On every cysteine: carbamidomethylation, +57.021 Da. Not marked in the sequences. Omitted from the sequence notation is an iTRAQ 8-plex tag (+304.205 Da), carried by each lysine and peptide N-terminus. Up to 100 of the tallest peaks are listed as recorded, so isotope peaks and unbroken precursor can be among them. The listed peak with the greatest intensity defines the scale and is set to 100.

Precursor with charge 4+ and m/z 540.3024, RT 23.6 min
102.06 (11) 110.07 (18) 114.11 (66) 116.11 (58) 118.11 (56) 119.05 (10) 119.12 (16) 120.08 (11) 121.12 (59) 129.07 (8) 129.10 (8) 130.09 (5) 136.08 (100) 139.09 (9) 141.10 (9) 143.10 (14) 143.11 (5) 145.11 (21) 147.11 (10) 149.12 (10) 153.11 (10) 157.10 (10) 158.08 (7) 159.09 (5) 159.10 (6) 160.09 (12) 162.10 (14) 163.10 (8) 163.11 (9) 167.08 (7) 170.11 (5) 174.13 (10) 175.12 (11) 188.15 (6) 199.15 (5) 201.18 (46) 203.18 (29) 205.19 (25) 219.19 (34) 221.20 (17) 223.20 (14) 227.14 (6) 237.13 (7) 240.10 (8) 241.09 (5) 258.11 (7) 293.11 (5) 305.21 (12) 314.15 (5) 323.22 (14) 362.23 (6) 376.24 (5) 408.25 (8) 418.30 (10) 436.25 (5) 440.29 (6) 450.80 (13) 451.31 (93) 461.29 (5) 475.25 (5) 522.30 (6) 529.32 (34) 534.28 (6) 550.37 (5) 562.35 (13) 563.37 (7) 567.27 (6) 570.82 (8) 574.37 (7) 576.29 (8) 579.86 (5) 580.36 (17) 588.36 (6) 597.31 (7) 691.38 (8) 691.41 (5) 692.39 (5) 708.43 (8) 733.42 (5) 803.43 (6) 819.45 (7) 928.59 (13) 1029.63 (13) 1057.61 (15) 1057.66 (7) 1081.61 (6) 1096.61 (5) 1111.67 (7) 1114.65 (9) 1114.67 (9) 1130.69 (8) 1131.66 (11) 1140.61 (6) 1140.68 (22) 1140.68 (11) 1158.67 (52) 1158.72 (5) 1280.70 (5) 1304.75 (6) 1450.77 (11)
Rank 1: LRPGSIETYEQEK
Conf.: 0.99
Chemical formula: C81[13C]14H156N24[15N]2O30
Mass error: -4.0 ppm
Matched intensity: 45%
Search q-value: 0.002
Species: Felis catus
Fragment matches: 451.31 is y1; 580.36 is y2; 708.43 is y3; 418.30 is b1; 408.25 is b5(2+); 928.59 is b6; 1057.61 is b7; 529.32 is b7(2+); 1158.67 is b8; 1450.77 is b10; 562.35 is y2-H2O; 691.38 is y3-NH3; 819.45 is y4-H2O; 1140.68 is b8-H2O; 1029.63 is a7; 136.08 is Imm-Y; 305.21 is cleaved tag; 114.11 is reporter ion; 116.11 is reporter ion; 118.11 is reporter ion; 119.12 is reporter ion; 692.39 is y3-NH3+i

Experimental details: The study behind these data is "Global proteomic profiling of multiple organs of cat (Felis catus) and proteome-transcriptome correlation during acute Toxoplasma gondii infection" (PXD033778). The origin of the sample is Felis catus. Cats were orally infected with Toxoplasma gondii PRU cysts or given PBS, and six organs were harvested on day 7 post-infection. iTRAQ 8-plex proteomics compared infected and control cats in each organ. Conditions of this sample: time: 7 days post-infection. The sample was digested using trypsin. Instrument: TripleTOF 5600.